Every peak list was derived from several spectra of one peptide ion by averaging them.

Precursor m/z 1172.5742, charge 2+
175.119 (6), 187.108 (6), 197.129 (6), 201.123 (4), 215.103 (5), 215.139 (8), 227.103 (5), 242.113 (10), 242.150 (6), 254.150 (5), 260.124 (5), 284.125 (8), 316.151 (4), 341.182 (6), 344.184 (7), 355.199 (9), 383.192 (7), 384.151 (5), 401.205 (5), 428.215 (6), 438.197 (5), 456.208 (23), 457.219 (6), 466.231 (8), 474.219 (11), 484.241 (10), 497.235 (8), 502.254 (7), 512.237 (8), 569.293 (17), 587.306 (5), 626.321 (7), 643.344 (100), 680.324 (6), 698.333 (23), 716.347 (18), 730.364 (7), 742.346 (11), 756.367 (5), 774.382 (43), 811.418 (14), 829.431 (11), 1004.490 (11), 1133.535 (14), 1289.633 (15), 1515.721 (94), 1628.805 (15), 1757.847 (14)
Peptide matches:
* DVTGTIELPEGVEMVMPGDNIK | 99%
Elemental formula: C100H166N24O36S2
Calculated monoisotopic mass: 2343.1338 Da
Backbone bonds with an ion: 11 of 21
Marked peaks:
187.108,a2+
197.129,int(TI-H2O)
201.123,int(VT)
215.103,b2+
215.139,int(TI)
227.103,int(PE)
242.113,int(TGT-H2O)
260.124,int(TGT)
284.125,int(PEG)
316.151,b3+
344.184,int(TIE)
383.192,int(PEGV)
384.151,int(PGDN)
401.205,int(GTIE)
456.208,b5-H2O+
457.219,b5-H2O+ 13C
474.219,b5+
497.235,int(PGDNI)
512.237,int(PEGVE)
569.293,b6-H2O+
587.306,b6+
626.321,y6-NH3+
643.344,y6+
698.333,b7-H2O+
716.347,b7+
756.367,y7-H2O+
774.382,y7+
811.418,b8-H2O+
829.431,b8+
1004.490,y9+
1133.535,y10+
1289.633,y12+
1515.721,y14+
1628.805,y15+
1757.847,y16+

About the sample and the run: Species of origin: Escherichia coli. Fragmentation = HCD.